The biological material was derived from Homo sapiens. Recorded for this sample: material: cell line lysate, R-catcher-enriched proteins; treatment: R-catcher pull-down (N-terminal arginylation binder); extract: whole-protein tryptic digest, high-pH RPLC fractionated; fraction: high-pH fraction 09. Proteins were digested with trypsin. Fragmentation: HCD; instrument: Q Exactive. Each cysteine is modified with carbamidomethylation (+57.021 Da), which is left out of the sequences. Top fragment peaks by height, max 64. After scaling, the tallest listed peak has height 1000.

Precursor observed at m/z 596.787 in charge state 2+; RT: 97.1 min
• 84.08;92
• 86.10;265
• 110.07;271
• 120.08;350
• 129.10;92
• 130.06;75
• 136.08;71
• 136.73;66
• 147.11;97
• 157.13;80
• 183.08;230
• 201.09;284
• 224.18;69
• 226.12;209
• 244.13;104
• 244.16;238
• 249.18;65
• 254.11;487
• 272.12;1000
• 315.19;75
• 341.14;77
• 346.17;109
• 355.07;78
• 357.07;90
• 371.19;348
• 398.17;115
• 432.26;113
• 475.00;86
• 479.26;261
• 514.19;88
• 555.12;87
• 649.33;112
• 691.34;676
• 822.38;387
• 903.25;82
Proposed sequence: [Formyl]-ATAVMPDGQFK (prob. 0.80); else AT[Formyl]AVMPDGQFK (prob. 0.05)
The fragments leave the site open.
Organism: Homo sapiens | Measured neutral mass: 1191.559 Da
Ions assigned under the best match:
147.11 → y1
479.26 → y4
691.34 → y6
346.17 → y6++
822.38 → y7
201.09 → b2
272.12 → b3
371.19 → b4
129.10 → y1-H2O
183.08 → b2-H2O
254.11 → b3-H2O
244.13 → a3
398.17 → int(PDGQ)
84.08 → Imm-K-NH3
120.08 → Imm-F